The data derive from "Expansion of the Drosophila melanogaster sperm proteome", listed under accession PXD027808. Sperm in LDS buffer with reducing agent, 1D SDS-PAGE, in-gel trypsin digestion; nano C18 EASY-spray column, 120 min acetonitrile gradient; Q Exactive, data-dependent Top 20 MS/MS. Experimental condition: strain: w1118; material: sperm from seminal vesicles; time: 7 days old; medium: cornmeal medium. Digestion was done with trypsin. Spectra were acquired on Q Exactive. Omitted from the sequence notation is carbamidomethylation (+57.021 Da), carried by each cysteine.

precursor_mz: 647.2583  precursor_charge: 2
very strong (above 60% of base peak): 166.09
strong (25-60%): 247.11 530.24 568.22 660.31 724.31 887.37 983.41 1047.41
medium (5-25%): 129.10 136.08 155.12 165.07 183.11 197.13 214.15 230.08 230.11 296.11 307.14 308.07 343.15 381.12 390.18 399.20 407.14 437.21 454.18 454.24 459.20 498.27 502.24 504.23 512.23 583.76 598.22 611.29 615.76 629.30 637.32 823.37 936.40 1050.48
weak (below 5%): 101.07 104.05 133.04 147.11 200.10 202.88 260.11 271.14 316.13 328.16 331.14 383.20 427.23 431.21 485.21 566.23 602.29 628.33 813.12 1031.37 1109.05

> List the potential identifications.
VM[+15.9949]CYGVNM[+15.9949]CK
Match confidence: 99%
Lower-ranked matches: nothing close

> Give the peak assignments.
m/z 1047.41: y8
m/z 724.31: y6
m/z 983.41: y8-CH4SO
m/z 247.11: b2
m/z 887.37: y7
m/z 660.31: y6-CH4SO
m/z 568.22: y4
m/z 183.11: b2-CH4SO
m/z 407.14: b3
m/z 454.18: y3
m/z 823.37: y7-CH4SO
m/z 307.14: y2
m/z 504.23: y4-CH4SO
m/z 390.18: y3-CH4SO
m/z 129.10: y1-H2O
m/z 343.15: b3-CH4SO
m/z 136.08: imm. Y
m/z 381.12: internal CYG
m/z 133.04: imm. C(cam)
m/z 271.14: internal GVN
m/z 104.05: imm. M
m/z 147.11: y1

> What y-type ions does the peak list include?
y1, y2, y3, y4, y6, y7 and y8.

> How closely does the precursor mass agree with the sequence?
Theoretical m/z = 647.2584, thus error = -0.1 ppm.

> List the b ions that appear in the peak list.
b2 and b3.

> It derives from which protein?
GH26702p (CG4669, Q961F4), residues 366 to 375 (not unique: other genes encoding it, 1).